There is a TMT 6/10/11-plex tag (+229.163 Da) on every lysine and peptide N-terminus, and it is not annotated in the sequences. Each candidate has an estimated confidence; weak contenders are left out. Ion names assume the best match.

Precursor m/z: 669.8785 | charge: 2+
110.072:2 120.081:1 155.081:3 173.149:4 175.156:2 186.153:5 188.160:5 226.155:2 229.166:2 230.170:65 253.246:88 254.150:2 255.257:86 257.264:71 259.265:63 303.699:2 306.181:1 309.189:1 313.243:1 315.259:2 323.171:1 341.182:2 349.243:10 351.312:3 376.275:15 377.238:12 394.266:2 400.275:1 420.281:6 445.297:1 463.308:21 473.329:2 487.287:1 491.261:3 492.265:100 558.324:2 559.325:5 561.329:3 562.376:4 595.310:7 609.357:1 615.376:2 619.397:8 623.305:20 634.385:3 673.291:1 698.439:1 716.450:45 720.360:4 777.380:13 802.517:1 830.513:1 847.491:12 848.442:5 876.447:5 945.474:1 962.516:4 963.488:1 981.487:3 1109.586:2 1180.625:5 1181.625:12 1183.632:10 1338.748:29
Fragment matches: {"y1 +K": 376.275, "y2 +S": 463.308, "y3 +V": 562.376, "y4 +G": 619.397, "y5 +P": 716.450, "y6 +M": 847.491, "y7 +D": 962.516, "b1 +F": 377.238, "b2 +D": 492.265, "b3 +M": 623.305, "b4 +P": 720.360, "b5 +G": 777.380, "b6 +V": 876.447, "b7 +S": 963.488, "y2-H2O": 445.297, "y5-H2O": 698.439, "b7-H2O": 945.474, "a1": 349.243, "a3": 595.310, "precursor": 1338.748, "int PGV": 254.150, "int PGVS": 341.182, "immonium F": 120.081, "cleaved tag": 230.170}
Top candidate: FDMPGVSK [very high]
Mods: only the fixed ones
Molecular formula: C55[13C]8H101N11[15N]2O16S
Intensity explained: 48%
Bonds covered: 7 of 7
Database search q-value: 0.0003

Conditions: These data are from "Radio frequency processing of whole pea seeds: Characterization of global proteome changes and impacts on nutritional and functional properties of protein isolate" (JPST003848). The sample was sourced from Lathyrus oleraceus subsp. oleraceus. Sample conditions: material: seed protein isolate. Protein cleavage by trypsin. The spectra were recorded on Q Exactive.